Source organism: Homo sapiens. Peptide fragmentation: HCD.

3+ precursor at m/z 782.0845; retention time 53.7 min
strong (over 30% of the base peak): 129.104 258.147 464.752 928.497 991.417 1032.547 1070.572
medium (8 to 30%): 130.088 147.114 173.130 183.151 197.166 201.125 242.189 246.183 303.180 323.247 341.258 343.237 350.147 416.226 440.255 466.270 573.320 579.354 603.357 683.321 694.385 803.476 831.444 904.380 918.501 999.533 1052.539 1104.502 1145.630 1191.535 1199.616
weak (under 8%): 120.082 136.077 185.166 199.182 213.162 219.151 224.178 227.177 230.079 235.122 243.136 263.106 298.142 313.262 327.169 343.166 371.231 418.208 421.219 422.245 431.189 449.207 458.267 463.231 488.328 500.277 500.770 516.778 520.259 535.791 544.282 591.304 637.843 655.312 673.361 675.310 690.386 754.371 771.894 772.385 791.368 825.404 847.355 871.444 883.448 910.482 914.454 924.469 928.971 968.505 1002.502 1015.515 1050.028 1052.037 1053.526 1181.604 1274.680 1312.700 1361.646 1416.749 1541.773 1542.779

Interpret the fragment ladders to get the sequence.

The precursor is at m/z 782.0845, its charge is 3+, and its neutral mass is 2343.232 Da.

y series, C-terminal end first, starting from the mass of water plus a proton (19.018):
y1 147.114: +128.096 = K
y2 246.183: +99.069 = V
y4 466.270: +220.087 = maybe G + Y; order not shown
y5 579.354: +113.084 = L/I
y6 694.385: +115.031 = D
y7 831.444: +137.059 = H
y8 928.497: +97.053 = P
y9 999.533: +71.036 = A
y10 1070.572: +71.039 = A
y11 1199.616: +129.044 = E
y12 1312.700: +113.084 = L/I
y14 1541.773: +229.073 = maybe D + N; order not shown
How far from the last y ion to MH+? 802.47 = an unread stretch

Beginning at a proton (1.007), read the b ions from the N-terminus:
b2 242.189: +241.182 = maybe K + L/I; order not shown
b3 341.258: +99.069 = V
b4 488.328: +147.070 = F
b5 603.357: +115.029 = D
b6 690.386: +87.029 = S
b7 803.476: +113.090 = L/I
b8 918.501: +115.025 = D
b9 1032.547: +114.046 = N
b10 1145.630: +113.083 = L/I
b11 1274.680: +129.050 = E
b13 1416.749: +142.069 = possibly A + A

These steps get as far as [241.182]VFDSLDNLEAAPHDL[220.087]VK, leaving the gaps open. L = Leu or Ile.

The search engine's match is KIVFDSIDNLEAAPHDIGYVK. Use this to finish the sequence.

The gap of 241.182 is KI, calculated 241.179.
The gap of 220.087 is GY, calculated 220.085.
Whole peptide: calculated 2343.211 Da, measured 2343.232.

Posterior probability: 99%
Labelled peaks: 120.082 (F immonium), 129.104 (y1-H2O), 130.088 (y1-NH3), 136.077 (Y immonium), 147.114 (y1), 173.130 (internal SI-CO), 185.166 (internal IV-CO), 201.125 (internal SI), 213.162 (internal IV), 224.178 (b2-H2O), 230.079 (internal DN), 235.122 (internal PH), 242.189 (b2), 243.136 (internal LE), 246.183 (y2), 263.106 (internal FD), 313.262 (a3), 323.247 (b3-H2O), 341.258 (b3), 343.166 (internal IDN), 350.147 (internal PHD), 416.226 (y7²⁺), 449.207 (internal VFDS), 463.231 (internal PHDI), 464.752 (y8²⁺), 466.270 (y4), 488.328 (b4), 516.778 (b9²⁺), 520.259 (internal PHDIG), 535.791 (y10²⁺), 573.320 (b10²⁺), 579.354 (y5), 591.304 (y11-H2O²⁺), 603.357 (b5), 637.843 (b11²⁺), 673.361 (b12²⁺), 683.321 (internal PHDIGY), 690.386 (b6), 694.385 (y6), 803.476 (b7), 831.444 (y7), 871.444 (y16²⁺), 883.448 (b16²⁺), 910.482 (y8-H2O), 918.501 (b8), 928.497 (y8), 928.971 (y17²⁺), 968.505 (b18²⁺), 999.533 (y9), 1002.502 (y18²⁺), 1015.515 (b9-NH3), 1032.547 (b9), 1050.028 (b19²⁺), 1052.037 (y19²⁺), 1052.539 (y19²⁺ isotope), 1070.572 (y10), 1145.630 (b10), 1181.604 (y11-H2O), 1199.616 (y11), 1274.680 (b11), 1312.700 (y12), 1416.749 (b13), 1541.773 (y14), 1542.779 (y14 isotope)